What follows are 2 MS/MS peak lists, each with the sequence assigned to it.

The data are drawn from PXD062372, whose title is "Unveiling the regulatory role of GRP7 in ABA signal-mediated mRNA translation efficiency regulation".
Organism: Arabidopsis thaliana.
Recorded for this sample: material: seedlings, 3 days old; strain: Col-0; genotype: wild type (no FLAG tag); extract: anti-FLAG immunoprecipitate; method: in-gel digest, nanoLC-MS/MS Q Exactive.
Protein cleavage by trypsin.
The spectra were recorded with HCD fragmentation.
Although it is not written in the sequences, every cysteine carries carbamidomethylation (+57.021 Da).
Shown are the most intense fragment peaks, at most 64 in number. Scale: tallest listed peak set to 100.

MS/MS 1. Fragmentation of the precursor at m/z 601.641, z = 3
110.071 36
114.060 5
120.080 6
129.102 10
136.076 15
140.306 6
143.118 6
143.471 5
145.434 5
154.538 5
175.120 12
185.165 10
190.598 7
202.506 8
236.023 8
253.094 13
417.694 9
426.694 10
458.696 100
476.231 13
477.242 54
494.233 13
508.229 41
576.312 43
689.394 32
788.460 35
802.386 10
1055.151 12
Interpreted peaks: 175.120 [y1 +R], 477.242 [y5], 576.312 [y6 +V], 689.394 [y7 +L], 788.460 [y8 +V], 458.696 [b8^2+], 508.229 [b9^2+ +V], 253.094 [int. HD], 110.071 [imm(H)]
Leading candidate: M(ox)DKSSVHDVVLVGGSTR - fairly high

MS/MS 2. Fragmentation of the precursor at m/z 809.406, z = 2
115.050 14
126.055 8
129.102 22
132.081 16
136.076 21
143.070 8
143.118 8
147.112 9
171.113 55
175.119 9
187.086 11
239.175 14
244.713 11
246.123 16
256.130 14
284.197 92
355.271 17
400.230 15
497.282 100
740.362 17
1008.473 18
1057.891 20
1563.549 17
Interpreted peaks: 175.119 [y1 +R], 400.230 [y4 +PGA], 497.282 [y5 +P], 740.362 [y7 +NE], 171.113 [b2 +VA], 284.197 [b3 +L], 143.118 [a2], 136.076 [imm(Y)]
Leading candidate: VALVYGQM(ox)NEPPGAR - fairly high
From protein: ATP synthase subunit beta, chloroplastic (atpB, P19366); Taxon: Arabidopsis thaliana